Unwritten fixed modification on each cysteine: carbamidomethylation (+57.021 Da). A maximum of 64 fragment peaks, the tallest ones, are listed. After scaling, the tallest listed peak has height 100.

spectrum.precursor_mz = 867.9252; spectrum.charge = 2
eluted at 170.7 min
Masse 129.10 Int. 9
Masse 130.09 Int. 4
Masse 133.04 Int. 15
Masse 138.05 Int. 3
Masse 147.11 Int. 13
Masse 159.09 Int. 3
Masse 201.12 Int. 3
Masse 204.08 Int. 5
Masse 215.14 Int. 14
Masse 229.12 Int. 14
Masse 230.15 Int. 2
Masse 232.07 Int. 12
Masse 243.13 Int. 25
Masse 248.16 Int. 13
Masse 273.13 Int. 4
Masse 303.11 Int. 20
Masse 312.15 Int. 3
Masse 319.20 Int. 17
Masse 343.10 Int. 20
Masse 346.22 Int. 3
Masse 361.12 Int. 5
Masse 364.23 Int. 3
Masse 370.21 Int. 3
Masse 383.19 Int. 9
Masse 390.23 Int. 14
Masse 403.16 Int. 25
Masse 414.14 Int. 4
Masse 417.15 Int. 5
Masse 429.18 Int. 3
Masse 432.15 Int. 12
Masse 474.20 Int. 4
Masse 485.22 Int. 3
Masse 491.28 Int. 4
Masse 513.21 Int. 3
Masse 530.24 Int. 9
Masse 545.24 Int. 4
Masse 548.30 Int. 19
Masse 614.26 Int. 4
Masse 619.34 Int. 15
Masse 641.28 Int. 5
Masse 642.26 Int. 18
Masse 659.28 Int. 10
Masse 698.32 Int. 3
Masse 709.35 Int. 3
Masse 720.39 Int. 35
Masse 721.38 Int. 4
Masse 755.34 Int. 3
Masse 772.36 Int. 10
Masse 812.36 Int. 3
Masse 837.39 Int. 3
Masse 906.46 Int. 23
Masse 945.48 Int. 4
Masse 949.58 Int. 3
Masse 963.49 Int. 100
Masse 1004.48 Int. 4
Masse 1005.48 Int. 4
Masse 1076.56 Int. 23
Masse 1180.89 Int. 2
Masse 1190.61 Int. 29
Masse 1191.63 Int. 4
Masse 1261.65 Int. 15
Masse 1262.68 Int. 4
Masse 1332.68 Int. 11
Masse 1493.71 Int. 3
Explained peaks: 129.10 is y(1)-H2O, 130.09 is y(1)-NH3, 133.04 is C(cam) immonium, 147.11 is y(1), 159.09 is W immonium, 204.08 is int. CA-CO, 215.14 is a(2), 230.15 is y(2)-H2O, 232.07 is int. CA, 243.13 is b(2), 248.16 is y(2), 303.11 is int. CAA, 319.20 is y(3), 343.10 is int. ECA-H2O, 361.12 is int. ECA, 370.21 is int. AANL, 390.23 is y(4), 403.16 is b(3), 417.15 is int. CAAN, 432.15 is int. ECAA, 474.20 is b(4), 491.28 is y(5), 545.24 is b(5), 548.30 is y(6), 619.34 is y(7), 641.28 is b(6)-H2O, 642.26 is b(6)-NH3, 659.28 is b(6), 720.39 is y(8), 755.34 is b(7)-NH3, 772.36 is b(7), 812.36 is b(8)-NH3, 906.46 is y(9), 945.48 is y(10)-H2O, 963.49 is y(10), 1076.56 is y(11), 1190.61 is y(12), 1261.65 is y(13), 1332.68 is y(14)
Putative peptide: IECAANLGWTAGTAATK, probability 99%
PTMs: only the fixed ones
Formula: C74H119N21O25S
Error: -2.8 ppm
Bonds covered: 15 of 16
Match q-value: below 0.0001
Precursor neutral mass: 1733.836 Da

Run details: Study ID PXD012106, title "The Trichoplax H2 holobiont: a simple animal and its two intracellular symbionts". The material is from Trichoplax sp. H2. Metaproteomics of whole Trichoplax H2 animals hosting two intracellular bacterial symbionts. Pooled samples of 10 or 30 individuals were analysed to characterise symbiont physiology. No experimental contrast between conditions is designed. Conditions of this sample: material: whole animals. The digest was prepared with trypsin. Instrument used: Q Exactive. Fragmentation used: HCD.